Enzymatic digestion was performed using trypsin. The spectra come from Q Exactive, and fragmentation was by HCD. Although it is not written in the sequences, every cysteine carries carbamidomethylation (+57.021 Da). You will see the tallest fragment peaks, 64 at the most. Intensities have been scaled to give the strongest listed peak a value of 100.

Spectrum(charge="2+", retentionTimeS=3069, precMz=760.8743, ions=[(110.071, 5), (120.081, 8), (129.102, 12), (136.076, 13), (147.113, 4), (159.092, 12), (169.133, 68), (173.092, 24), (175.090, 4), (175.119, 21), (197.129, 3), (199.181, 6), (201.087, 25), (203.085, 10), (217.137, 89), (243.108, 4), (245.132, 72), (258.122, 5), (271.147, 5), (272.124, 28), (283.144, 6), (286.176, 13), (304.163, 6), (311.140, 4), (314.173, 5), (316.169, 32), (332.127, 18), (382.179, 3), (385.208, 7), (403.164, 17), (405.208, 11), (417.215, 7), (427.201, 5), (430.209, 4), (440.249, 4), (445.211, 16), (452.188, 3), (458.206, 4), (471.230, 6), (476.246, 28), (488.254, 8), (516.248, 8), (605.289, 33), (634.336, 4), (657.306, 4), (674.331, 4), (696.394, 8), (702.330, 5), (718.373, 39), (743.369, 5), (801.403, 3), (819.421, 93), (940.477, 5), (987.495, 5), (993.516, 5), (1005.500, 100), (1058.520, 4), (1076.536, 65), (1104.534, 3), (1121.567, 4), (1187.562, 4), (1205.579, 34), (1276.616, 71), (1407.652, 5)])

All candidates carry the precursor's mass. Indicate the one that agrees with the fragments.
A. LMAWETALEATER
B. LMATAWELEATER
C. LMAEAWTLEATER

Answer: C, LMAEAWTLEATER. The b and y ion matches total 11 for A, 15 for B and 17 for C.

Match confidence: secure, 99%
Explained peaks:
immonium W	159.092
int AT	173.092
int MA-CO	175.090
y(1)	175.119
int AE	201.087
int MA	203.085
a(2)	217.137
b(2)	245.132
int AW	258.122
int AEA	272.124
y(2)	304.163
int LEA	314.173
b(3)	316.169
int MAE	332.127
int MAEA	403.164
y(3)	405.208
a(4)	417.215
b(4)-H2O	427.201
b(4)	445.211
int AEAW	458.206
y(4)	476.246
a(5)	488.254
b(5)	516.248
y(5)	605.289
a(6)	674.331
b(6)	702.330
y(6)	718.373
y(7)-H2O	801.403
y(7)	819.421
y(8)-H2O	987.495
y(8)	1005.500
y(9)-H2O	1058.520
y(9)	1076.536
y(10)-H2O	1187.562
y(10)	1205.579
y(11)	1276.616
y(12)	1407.652